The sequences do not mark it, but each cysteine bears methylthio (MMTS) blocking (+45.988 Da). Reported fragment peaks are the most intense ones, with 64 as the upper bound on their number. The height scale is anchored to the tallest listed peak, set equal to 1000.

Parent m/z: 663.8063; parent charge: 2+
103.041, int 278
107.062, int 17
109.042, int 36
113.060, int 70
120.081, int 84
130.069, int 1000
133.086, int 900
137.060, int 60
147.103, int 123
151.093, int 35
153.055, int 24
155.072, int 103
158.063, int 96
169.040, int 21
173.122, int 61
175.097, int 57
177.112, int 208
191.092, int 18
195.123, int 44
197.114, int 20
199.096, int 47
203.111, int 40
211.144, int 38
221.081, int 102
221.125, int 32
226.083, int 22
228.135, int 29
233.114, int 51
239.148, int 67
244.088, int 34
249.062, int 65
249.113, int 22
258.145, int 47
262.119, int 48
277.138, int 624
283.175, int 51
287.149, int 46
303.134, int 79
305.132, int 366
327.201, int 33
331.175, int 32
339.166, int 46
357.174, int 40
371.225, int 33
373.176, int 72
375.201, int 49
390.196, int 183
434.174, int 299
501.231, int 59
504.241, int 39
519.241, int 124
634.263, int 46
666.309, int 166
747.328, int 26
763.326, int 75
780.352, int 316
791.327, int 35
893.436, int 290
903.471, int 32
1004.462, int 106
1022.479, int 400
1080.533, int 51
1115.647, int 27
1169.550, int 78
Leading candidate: [Delta:H(2)C(2)]-MFEINFENEK (high)
Modifications: an acetaldehyde adduct on the N-terminus
Monoisotopic mass: 1325.5962 Da
Precursor error: +1.4 ppm
Explained intensity: 60%
Bond coverage: 7 of 9
Measured neutral mass: 1325.598 Da
Peak labels: 130.069 = a1 | 277.138 = a2 | 1022.479 = y8 | 305.132 = b2 | 780.352 = y6 | 434.174 = b3 | 893.436 = y7 | 390.196 = y3 | 666.309 = y5 | 519.241 = y4 | 1004.462 = y8-H2O | 158.063 = b1 | 120.081 = imm. F | 1169.550 = y9 | 763.326 = y6-NH3 | 373.176 = y3-NH3 | 501.231 = y4-H2O | 375.201 = int INF | 262.119 = int NF | 258.145 = y2-H2O | 339.166 = int EIN-H2O | 357.174 = int EIN | 228.135 = int IN

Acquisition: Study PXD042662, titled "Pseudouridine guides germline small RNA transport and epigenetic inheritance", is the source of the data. Taxonomy: Arabidopsis thaliana. Sample conditions: extract: anti-GFP immunoprecipitation. Digested with trypsin. The data come from Orbitrap Exploris 480.